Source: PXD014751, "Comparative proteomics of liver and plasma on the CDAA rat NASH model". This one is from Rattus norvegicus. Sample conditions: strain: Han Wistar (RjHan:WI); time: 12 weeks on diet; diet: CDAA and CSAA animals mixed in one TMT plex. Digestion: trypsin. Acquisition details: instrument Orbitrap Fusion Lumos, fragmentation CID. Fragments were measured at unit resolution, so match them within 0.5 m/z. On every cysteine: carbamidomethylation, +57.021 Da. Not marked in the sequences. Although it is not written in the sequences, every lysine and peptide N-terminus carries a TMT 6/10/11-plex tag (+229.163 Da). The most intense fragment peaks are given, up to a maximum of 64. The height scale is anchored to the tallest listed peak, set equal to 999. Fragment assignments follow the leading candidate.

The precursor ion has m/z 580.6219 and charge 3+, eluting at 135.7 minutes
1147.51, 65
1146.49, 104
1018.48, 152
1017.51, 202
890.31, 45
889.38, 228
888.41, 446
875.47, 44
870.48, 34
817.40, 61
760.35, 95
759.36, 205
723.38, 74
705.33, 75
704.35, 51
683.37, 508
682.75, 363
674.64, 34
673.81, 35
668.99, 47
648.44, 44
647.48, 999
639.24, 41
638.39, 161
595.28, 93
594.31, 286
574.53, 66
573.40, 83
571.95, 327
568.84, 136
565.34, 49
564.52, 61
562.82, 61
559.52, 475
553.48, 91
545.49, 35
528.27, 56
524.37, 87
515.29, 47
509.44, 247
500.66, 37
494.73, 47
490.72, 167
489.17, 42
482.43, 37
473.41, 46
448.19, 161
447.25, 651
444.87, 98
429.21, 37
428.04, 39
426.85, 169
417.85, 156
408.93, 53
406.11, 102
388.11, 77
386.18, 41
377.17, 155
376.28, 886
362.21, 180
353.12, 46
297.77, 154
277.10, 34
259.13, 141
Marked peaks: 376.28 (y1 +K), 447.25 (y2 +A), 594.31 (y3 +M[Oxidation]), 297.77 (y3++), 723.38 (y4 +E), 362.21 (y4++), 426.85 (y5++ +E), 573.40 (b3 +DLD), 759.36 (b4 +W), 888.41 (b5 +E), 444.87 (b5++), 1017.51 (b6 +E), 509.44 (b6++), 1146.49 (b7 +E), 647.48 (b8++ +M[Oxidation]), 682.75 (b9++ +A), 705.33 (y4-H2O), 417.85 (y5-H2O++), 870.48 (b5-H2O), 638.39 (b8-H2O++), 673.81 (b9-H2O++), 377.17 (y1 M+1), 448.19 (y2 M+1), 595.28 (y3 M+1), 760.35 (b4 M+1), 889.38 (b5 M+1), 1018.48 (b6 M+1), 1147.51 (b7 M+1)
Top hit: DLDWEEEM[Oxidation]AK - secure, 99%
Formula: C70[13C]8H120N14[15N]2O26S | Explained intensity: 66% | Backbone bonds with an ion: 7 of 9 | From protein: Acyl-CoA synthetase short-chain family member 3, mitochondrial (Acss3, A0A0G2K047) | Location: 266-275 | Organism: Rattus norvegicus | Measured neutral mass: 1738.844 Da